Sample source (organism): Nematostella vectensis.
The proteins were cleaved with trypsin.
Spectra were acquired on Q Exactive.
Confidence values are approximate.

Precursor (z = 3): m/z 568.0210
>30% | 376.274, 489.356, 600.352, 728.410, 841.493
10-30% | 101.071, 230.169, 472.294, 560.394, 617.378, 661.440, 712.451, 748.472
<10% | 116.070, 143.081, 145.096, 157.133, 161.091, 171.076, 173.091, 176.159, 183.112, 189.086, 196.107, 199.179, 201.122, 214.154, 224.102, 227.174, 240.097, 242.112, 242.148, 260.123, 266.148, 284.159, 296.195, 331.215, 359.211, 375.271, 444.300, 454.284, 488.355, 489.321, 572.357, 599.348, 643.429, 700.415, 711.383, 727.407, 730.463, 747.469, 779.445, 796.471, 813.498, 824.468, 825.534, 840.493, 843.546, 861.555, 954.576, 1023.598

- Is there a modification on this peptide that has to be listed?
  Yes, it is modified: a TMT 6/10/11-plex tag on the N-terminus and a TMT 6/10/11-plex tag on K11.

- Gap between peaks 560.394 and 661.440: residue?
  Peak-to-peak difference 101.046; matches threonine (T), residue mass 101.048.

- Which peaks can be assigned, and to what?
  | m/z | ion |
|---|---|
| 376.274 | y_1 |
| 489.356 | y_2 |
| 560.394 | y_3 |
| 661.440 | y_4 |
| 748.472 | y_5 |
| 861.555 | y_6 |
| 359.211 | b_1 |
| 472.294 | b_2 |
| 600.352 | b_3 |
| 728.410 | b_4 |
| 841.493 | b_5 |
| 954.576 | b_6 |
| 643.429 | y_4-H2O |
| 730.463 | y_5-H2O |
| 843.546 | y_6-H2O |
| 454.284 | b_2-H2O |
| 711.383 | b_4-NH3 |
| 824.468 | b_5-NH3 |
| 1023.598 | b_7-H2O |
| 331.215 | a_1 |
| 444.300 | a_2 |
| 572.357 | a_3 |
| 700.415 | a_4 |
| 813.498 | a_5 |
| 145.096 | internal-TA-CO |
| 161.091 | internal-ST-CO |
| 171.076 | internal-ST-H2O |
| 173.091 | internal-TA |
| 183.112 | internal-LS-H2O |
| 189.086 | internal-ST |
| 199.179 | internal-IL-CO |
| 201.122 | internal-LS |
| 214.154 | internal-LQ-CO |
| 227.174 | internal-IL |
| 242.112 | internal-STA-H2O |
| 242.148 | internal-LQ |
| 260.123 | internal-STA |
| 101.071 | imm(Q) |
| 230.169 | cleaved tag |

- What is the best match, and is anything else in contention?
  [TMT6plex]-ELQQILSTALK[TMT6plex]
Reliability: secure, 99%
Alternative assignments: n/a

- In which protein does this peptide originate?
  Uncharacterized protein (NEMVEDRAFT_v1g243450, A7S7W7), residues 531 to 541.

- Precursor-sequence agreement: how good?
  The calculated m/z equals 568.0220; accordingly, the error equals -1.8 ppm.

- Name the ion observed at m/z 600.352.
  m/z 600.352 is b_3: the first 3 residues (ELQ), charge 1+.